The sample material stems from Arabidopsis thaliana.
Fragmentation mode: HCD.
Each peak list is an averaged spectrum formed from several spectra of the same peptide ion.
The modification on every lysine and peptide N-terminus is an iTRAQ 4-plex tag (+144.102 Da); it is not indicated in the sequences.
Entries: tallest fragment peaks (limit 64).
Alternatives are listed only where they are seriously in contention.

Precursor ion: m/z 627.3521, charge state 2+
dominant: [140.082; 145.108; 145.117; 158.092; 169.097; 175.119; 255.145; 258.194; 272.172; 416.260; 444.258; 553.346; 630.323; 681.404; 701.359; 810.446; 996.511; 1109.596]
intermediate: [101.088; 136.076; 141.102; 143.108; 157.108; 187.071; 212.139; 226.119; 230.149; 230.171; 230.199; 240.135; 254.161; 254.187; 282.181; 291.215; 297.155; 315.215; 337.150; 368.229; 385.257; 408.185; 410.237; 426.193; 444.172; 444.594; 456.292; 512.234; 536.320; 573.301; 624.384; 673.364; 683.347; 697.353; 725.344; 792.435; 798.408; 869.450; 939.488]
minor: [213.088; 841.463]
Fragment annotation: 175.119 [y1 +R] | 272.172 [y2 +P] | 385.257 [y3 +I] | 456.292 [y4 +A] | 553.346 [y5 +P] | 624.384 [y6 +A] | 681.404 [y7 +G] | 810.446 [y8 +E] | 939.488 [y9 +E] | 996.511 [y10 +G] | 258.194 [b1 +L] | 315.215 [b2 +G] | 444.258 [b3 +E] | 573.301 [b4 +E] | 630.323 [b5 +G] | 701.359 [b6 +A] | 798.408 [b7 +P] | 869.450 [b8 +A] | 157.108 [y1-H2O] | 158.092 [y1-NH3] | 254.161 [y2-H2O] | 255.145 [y2-NH3] | 368.229 [y3-NH3] | 536.320 [y5-NH3] | 792.435 [y8-H2O] | 683.347 [b6-H2O] | 230.199 [a1] | 416.260 [a3] | 673.364 [a6] | 841.463 [a8] | 141.102 [internal AP-CO] | 169.097 [internal AP] | 187.071 [internal GE] | 226.119 [internal GAP] | 240.135 [internal APA] | 282.181 [internal PAI] | 297.155 [internal GAPA] | 145.108 [cleaved tag]
ID: LGEEGAPAIPR
Assignment confidence: almost certain
Other candidates: nothing close
Calculated monoisotopic mass: 1252.6897 Da | Share of listed intensity explained: 79% | Cleavages seen: 10 of 10 | Protein: N-(sulfonatooxy)alkenimidothioic acid sulfate-lyase (epithionitrile-forming) (ESP, Q8RY71) | Residues: 291-301 | Species: Arabidopsis thaliana